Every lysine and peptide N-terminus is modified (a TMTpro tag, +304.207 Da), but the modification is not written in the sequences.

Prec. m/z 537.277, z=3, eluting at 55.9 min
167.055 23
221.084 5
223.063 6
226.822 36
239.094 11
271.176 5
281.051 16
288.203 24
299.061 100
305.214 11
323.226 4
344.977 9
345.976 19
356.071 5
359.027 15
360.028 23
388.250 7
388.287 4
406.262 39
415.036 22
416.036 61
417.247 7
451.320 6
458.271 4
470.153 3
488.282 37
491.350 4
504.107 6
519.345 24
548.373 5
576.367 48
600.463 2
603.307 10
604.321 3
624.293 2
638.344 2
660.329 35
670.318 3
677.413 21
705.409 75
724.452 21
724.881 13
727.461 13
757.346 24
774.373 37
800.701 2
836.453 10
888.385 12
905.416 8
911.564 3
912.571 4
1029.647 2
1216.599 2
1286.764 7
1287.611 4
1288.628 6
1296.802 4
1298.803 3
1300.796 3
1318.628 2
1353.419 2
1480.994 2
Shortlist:
  TLGEMNGDAELR	very high
Theoretical neutral mass: 1608.8102 Da
Explained intensity: 47%
Bonds covered: 10 of 11
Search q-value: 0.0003
Neutral mass: 1608.809 Da
Annotated peaks:
- b4, 705.409
- b3, 576.367
- b1, 406.262
- y4, 488.282
- y7, 774.373
- y6, 660.329
- b2, 519.345
- y2, 288.203
- y7-17, 757.346
- a4, 677.413
- y8-17, 888.385
- whole tag, 305.214
- b5, 836.453
- y5, 603.307
- y8, 905.416
- y3, 417.247
- a3, 548.373
- y2-17, 271.176
- a2, 491.350

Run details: Proteins were subjected to digestion with trypsin. MS/MS acquired on Orbitrap Fusion Lumos.